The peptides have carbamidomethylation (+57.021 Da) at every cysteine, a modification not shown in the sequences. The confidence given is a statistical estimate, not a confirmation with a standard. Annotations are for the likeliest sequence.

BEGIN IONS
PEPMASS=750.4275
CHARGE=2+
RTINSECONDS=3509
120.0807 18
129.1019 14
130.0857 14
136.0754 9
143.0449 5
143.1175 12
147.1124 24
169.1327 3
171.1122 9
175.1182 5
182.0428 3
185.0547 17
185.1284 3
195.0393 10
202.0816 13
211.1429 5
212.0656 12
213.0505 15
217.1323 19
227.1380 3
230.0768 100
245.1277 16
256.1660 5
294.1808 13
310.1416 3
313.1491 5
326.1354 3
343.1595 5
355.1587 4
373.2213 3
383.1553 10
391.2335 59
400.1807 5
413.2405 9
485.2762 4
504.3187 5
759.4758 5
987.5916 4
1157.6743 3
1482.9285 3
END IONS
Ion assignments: y1 = 147.1124 | y2 = 294.1808 | y3 = 391.2335 | y4 = 504.3187 | y7 = 759.4758 | y9 = 987.5916 | y11 = 1157.6743 | b2 = 230.0768 | b3 = 343.1595 | b4 = 400.1807 | y1-H2O = 129.1019 | y1-NH3 = 130.0857 | y3-H2O = 373.2213 | b2-H2O = 212.0656 | b2-NH3 = 213.0505 | b3-NH3 = 326.1354 | b4-NH3 = 383.1553 | a2 = 202.0816 | int. LG-CO = 143.1175 | int. LG = 171.1122 | int. LA = 185.1284 | int. LP = 211.1429 | int. PF-CO = 217.1323 | int. PF = 245.1277 | int. LAA = 256.1660 | int. LGLE = 413.2405 | imm. F = 120.0807
Candidate: DNLGLEVLAALPFK (0.99)
Molecular formula: C70H114N16O20
Calculated mass: 1498.8395 Da
Error: +0.6 ppm
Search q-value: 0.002
Precursor neutral mass: 1498.840 Da
Order not shown by the fragments: D1-N2, E6-V7, L8-A10

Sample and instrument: Conditions of this sample: organism: bioreactor microbial community (Methylocystis, Pseudoxanthomonas, Meiothermus); treatment: methane with selenate as electron acceptor. The protease used was trypsin. The spectra come from Q Exactive Plus, and fragmentation was by HCD.